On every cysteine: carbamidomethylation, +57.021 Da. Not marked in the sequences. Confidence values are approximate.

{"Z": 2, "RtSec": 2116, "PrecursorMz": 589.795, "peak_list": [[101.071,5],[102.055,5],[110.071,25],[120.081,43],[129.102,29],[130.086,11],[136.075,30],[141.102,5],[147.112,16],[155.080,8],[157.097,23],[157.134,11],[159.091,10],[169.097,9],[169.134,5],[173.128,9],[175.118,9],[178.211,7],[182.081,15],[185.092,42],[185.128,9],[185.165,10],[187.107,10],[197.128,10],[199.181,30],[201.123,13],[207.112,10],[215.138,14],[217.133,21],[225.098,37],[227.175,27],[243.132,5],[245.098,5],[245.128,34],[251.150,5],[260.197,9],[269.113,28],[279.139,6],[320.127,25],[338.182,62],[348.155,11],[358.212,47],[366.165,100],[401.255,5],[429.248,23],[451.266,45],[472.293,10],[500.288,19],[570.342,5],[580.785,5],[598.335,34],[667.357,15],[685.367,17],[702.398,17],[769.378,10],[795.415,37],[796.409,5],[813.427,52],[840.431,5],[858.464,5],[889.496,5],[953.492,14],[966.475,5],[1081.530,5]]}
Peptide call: SHLIFSQPSY, 0.99
Mods: none; Molecular formula: C55H79N13O16; Intensity explained: 59%; Bonds covered: 8 of 9; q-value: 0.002; Neutral mass: 1177.575 Da; Cleavage: one end was not made by the enzyme; Order not fixed by the main ion series: S1-H2
Peak assignments:
immonium Q: 101.071
immonium H: 110.071
immonium F: 120.081
immonium Y: 136.075
PS-CO internal: 157.097
y1: 182.081
PS internal: 185.092
LI-CO internal: 199.181
b2: 225.098
LI internal: 227.175
HL internal: 251.150
y2: 269.113
b3: 338.182
y3-H2O: 348.155
y3: 366.165
b4: 451.266
a5: 570.342
precursor-H2O^2: 580.785
b5: 598.335
b6-H2O: 667.357
b6: 685.367
b7-H2O: 795.415
b7-H2O M+1: 796.409
b7: 813.427

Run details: The sample: run type: standard; material: synthetic tryptic peptide pool. Fragmentation by HCD; spectra measured on Orbitrap Fusion ETD. Sample: chemically synthesised peptides.